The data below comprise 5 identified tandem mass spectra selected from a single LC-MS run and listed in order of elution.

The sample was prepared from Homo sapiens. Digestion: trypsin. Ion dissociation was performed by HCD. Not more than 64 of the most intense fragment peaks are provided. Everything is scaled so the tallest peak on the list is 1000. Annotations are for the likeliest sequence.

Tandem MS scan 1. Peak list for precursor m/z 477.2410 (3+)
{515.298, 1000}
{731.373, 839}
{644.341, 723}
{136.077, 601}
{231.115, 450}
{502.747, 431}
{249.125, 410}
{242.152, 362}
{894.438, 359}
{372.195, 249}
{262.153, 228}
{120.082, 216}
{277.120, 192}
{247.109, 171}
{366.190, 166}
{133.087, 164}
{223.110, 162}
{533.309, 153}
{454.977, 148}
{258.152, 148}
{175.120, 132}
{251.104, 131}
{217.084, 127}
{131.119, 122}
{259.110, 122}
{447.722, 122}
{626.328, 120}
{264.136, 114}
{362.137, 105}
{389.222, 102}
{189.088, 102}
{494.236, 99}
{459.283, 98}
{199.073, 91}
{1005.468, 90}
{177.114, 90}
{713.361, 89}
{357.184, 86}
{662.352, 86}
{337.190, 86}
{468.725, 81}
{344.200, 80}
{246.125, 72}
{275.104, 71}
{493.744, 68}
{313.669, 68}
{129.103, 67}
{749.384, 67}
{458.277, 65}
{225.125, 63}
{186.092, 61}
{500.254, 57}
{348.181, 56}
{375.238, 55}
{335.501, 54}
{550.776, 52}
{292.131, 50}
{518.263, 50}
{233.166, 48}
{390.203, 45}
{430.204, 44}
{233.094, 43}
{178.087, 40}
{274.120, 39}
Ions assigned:
immonium F 120.082
immonium Y 136.077
y1 175.120
int. SE-28 189.088
int. SE-18 199.073
int. SE 217.084
int. YS-28 223.110
int. YS-18 233.094
int. LQ 242.152
a2 249.125
int. YS 251.104
y5-18^2 258.152
b2-18 259.110
y2 262.153
int. QY-28 264.136
b2 277.120
int. QY 292.131
y7-18^2 366.190
b3-18 372.195
y3 375.238
int. FLQ 389.222
b3 390.203
y8-18^2 447.722
y4-18 458.277
b4-18 500.254
y5-18 515.298
b4 518.263
y5 533.309
y6-18 644.341
y6 662.352
y7-18 731.373
y7 749.384
y8-18 894.438
ID: EFLQYSEGTLSR 0.99
Bonds covered: 9 of 11 | From protein: Activity-regulated cytoskeleton-associated protein (ARC, Q7LC44) | Protein positions: 270-281 | Order not fixed by the main ion series: E1-F2, G8-T9

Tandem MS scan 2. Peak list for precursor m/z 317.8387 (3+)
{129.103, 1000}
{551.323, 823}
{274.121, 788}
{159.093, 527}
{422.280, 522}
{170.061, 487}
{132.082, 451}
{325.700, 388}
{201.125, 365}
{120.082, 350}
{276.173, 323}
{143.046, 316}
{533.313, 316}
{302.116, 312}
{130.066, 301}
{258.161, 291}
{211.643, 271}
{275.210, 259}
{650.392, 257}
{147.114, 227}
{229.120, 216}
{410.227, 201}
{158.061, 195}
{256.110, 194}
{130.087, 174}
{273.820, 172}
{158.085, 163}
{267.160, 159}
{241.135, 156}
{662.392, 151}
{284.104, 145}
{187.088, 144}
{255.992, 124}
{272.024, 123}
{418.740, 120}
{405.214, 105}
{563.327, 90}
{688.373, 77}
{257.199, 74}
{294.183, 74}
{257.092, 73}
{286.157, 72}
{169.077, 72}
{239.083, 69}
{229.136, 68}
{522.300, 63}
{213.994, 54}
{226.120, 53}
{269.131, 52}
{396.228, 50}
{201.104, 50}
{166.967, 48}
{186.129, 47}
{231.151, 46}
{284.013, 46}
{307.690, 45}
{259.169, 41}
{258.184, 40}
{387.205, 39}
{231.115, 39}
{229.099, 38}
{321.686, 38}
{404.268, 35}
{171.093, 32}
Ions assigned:
immonium F 120.082
y1-18 129.103
y1-17 130.087
y1 147.114
immonium W 159.093
int. VE-28 201.125
y3^2 211.643
int. VE 229.120
y2-18 257.199
int. WV-28 258.161
y2-17 258.184
y4-18^2 267.160
a2 274.121
y2 275.210
int. FK 276.173
b2-18 284.104
int. WV 286.157
b2 302.116
y5^2 325.700
int. EFK-18 387.205
y3-18 404.268
int. EFK 405.214
y6-17^2 410.227
y6^2 418.740
y3 422.280
y4-18 533.313
y4 551.323
y5 650.392
ID: N[+0.9840]WVEFKK 0.99
Bonds covered: 6 of 6 | From protein: Activity-regulated cytoskeleton-associated protein (ARC, Q7LC44) | Protein positions: 263-269 | Order not fixed by the main ion series: none

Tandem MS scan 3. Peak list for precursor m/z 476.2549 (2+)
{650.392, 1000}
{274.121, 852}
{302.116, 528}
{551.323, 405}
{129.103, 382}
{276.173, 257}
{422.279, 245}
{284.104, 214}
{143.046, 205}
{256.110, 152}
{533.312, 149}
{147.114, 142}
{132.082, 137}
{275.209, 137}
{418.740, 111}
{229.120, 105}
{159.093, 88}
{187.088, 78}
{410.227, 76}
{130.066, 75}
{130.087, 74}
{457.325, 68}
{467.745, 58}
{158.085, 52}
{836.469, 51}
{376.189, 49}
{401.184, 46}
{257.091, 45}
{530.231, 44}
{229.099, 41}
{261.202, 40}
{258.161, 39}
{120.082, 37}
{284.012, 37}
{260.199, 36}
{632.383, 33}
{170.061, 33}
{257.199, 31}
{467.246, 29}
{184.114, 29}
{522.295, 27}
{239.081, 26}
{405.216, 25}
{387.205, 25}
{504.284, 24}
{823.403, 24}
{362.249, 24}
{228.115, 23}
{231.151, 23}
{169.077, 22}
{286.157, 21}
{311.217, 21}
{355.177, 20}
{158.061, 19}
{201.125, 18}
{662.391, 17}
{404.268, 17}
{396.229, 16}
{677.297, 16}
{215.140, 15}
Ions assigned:
immonium F 120.082
y1-18 129.103
y1-17 130.087
y1 147.114
immonium W 159.093
int. VE-28 201.125
int. VE 229.120
y2-18 257.199
int. WV-28 258.161
a2 274.121
y2 275.209
int. FK 276.173
b2-18 284.104
int. WV 286.157
b2 302.116
int. VEF 376.189
int. EFK-18 387.205
b3 401.184
y3-18 404.268
int. EFK 405.216
y6-17^2 410.227
y6^2 418.740
y3 422.279
precursor-18^2 467.246
precursor-17^2 467.745
int. VEFK 504.284
b4 530.231
y4-18 533.312
y4 551.323
y5-18 632.383
y5 650.392
b5 677.297
y6 836.469
ID: N[+0.9840]WVEFKK 0.99
Bonds covered: 6 of 6 | From protein: Activity-regulated cytoskeleton-associated protein (ARC, Q7LC44) | Protein positions: 263-269 | Order not fixed by the main ion series: none

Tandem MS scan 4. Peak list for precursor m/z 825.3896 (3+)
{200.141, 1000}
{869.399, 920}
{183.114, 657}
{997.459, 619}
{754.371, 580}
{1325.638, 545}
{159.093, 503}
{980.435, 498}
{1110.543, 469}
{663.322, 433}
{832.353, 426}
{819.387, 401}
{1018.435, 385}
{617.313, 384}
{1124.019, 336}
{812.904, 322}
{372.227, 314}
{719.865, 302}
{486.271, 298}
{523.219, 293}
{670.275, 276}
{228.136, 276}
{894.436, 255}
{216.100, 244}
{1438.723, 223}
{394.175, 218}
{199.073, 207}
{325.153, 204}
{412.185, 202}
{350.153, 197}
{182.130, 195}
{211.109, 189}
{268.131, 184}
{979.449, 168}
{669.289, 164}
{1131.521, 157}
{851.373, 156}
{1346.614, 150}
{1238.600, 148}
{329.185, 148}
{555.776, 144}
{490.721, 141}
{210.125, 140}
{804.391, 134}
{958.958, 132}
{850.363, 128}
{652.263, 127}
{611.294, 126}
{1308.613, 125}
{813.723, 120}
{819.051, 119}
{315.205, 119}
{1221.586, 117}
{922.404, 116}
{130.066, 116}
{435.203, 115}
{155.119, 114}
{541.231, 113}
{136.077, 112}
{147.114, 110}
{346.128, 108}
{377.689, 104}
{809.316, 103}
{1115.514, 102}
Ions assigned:
immonium Y 136.077
y1 147.114
immonium W 159.093
a2 200.141
b2-18 210.125
b2-17 211.109
int. SQ 216.100
b2 228.136
b3-17 268.131
y3 315.205
b4-17 325.153
int. LSQ 329.185
int. SEE 346.128
int. YW 350.153
y4 372.227
y7^2 377.689
b5-17 412.185
y8^2 435.203
y5 486.271
y9-17^2 490.721
b6-17 541.231
y10^2 555.776
y11-17^2 611.294
y6 617.313
y12^2 663.322
b7-18 669.289
b7-17 670.275
y13^2 719.865
y7 754.371
y14-17^2 804.391
y14^2 812.904
precursor-18^3 819.387
b8-18 832.353
b8 850.363
y8 869.399
y15^2 894.436
y16^2 958.958
y9-17 980.435
y9 997.459
b9-18 1018.435
y10 1110.543
y20-17^2 1115.514
y20^2 1124.019
b10-18 1131.521
y11-17 1221.586
y11 1238.600
y12-17 1308.613
y12 1325.638
b12-18 1346.614
y13 1438.723
ID: QVGGSEEYWLSQIQN[+0.9840]HMNGPAK 0.99
Bonds covered: 16 of 21 | From protein: Activity-regulated cytoskeleton-associated protein (ARC, Q7LC44) | Protein positions: 230-251 | Order not fixed by the main ion series: Q1-V2, G3-E6, P20-A21

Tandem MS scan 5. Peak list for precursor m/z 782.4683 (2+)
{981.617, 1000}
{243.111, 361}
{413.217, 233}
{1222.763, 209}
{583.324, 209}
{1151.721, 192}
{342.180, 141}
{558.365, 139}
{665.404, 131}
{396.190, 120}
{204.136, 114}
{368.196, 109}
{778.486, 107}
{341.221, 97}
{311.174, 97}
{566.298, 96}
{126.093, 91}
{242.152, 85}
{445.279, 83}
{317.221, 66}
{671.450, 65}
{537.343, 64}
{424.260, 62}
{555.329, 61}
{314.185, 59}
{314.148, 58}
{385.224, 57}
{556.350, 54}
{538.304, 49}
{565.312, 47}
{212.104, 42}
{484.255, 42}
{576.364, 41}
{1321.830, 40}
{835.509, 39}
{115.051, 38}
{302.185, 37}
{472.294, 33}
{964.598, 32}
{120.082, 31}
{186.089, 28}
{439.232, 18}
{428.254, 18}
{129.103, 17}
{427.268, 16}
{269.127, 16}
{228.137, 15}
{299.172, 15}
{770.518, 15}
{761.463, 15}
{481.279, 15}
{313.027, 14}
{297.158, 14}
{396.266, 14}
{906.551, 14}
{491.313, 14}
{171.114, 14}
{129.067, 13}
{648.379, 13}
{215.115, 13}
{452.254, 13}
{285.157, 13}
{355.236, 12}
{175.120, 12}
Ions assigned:
b2 115.051
immonium K(ac)-17 126.093
y1-18 129.103
int. VA 171.114
int. GQ 186.089
y2 204.136
int. PN 212.104
a3 215.115
int. QV 228.137
int. AK[+42.0106] 242.152
b3 243.111
int. GQV 285.157
int. QVA 299.172
int. PNV 311.174
a4 314.185
y3 317.221
int. VAK[+42.0106] 341.221
b4 342.180
int. ILQ 355.236
a5 385.224
b5-17 396.190
b5 413.217
int. PNVI 424.260
y4-18 427.268
y4-17 428.254
y4 445.279
int. K[+42.0106]PNV 481.279
y9^2 491.313
int. PNVIL 537.343
a6 555.329
y5 558.365
b6-18 565.312
b6-17 566.298
y10^2 576.364
b6 583.324
int. PNVILQ 665.404
y6 671.450
y7 770.518
y9-17 964.598
y9 981.617
y10 1151.721
y11 1222.763
y12 1321.830
ID: GGQVAK[+42.0106]PNVILQIGK 0.99
Bonds covered: 11 of 14 | From protein: Activity-regulated cytoskeleton-associated protein (ARC, Q7LC44) | Protein positions: 19-33 | Order not fixed by the main ion series: P7-N8, G14-K15